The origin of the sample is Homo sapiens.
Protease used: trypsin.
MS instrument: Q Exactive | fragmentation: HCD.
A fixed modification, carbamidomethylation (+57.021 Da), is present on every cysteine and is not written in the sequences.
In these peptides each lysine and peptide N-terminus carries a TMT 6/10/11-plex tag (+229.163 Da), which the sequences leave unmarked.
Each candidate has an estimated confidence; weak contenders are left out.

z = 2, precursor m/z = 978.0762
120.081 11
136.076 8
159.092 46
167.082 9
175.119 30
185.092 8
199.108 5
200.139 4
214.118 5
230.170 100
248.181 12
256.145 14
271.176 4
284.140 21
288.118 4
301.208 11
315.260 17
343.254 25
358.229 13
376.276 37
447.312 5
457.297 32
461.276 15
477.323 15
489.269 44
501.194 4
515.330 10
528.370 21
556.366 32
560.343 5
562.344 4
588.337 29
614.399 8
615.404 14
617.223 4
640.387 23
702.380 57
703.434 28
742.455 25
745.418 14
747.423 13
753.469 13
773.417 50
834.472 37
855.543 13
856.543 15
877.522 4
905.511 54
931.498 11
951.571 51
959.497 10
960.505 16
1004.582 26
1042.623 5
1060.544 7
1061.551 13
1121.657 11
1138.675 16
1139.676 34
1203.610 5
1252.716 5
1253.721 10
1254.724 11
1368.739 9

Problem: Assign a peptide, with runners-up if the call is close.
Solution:
1. INVFMAVPTIYTK (almost certain)

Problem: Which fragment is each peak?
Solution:
| m/z | ion |
|---|---|
| 120.081 | imm. F |
| 136.076 | imm. Y |
| 230.170 | whole tag |
| 315.260 | a1 |
| 343.254 | b1 |
| 376.276 | y1 |
| 457.297 | b2 |
| 477.323 | y2 |
| 528.370 | a3 |
| 556.366 | b3 |
| 640.387 | y3 |
| 703.434 | b4 |
| 753.469 | y4 |
| 834.472 | b5 |
| 877.522 | a6 |
| 905.511 | b6 |
| 951.571 | y6 |
| 1004.582 | b7 |
| 1252.716 | y9 |